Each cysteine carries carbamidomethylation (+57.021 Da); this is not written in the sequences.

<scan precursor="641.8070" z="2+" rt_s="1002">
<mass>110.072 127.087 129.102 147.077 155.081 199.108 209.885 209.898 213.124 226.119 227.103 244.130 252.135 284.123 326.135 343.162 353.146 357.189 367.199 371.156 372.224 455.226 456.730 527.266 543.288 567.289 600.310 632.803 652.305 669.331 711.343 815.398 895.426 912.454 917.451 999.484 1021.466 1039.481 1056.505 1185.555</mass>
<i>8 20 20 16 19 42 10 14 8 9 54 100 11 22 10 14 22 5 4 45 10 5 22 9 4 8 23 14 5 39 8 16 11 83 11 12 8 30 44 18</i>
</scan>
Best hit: PEGSPSQGGNKPQ
P(correct): 0.99
Modifications: none
Chemical formula: C52H83N17O21
Intensity explained: 76%
Bond coverage: 10 of 12
Residues whose order the peaks leave open: S6-Q7, G9-N10
Peaks accounted for:
y1	147.08
a2	199.11
y2-18	226.12
b2	227.10
y2	244.13
b3	284.12
a4	343.16
b4-18	353.15
internal-GGNK	357.19
b4	371.16
y3	372.22
y9^2	456.73
y5	543.29
y6	600.31
p-18^2	632.80
y7-17	711.34
y8	815.40
y9-17	895.43
y9	912.45
y10	999.48
b11-18	1021.47
b11	1039.48
y11	1056.51
y12	1185.56

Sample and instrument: Sample source (organism): Homo sapiens. The sample: material: stimulated saliva; extract: LysC and trypsin digest; method: nano-LC C18 reversed phase, Q Exactive HF, top12 DDA HCD. Precursors were fragmented using HCD.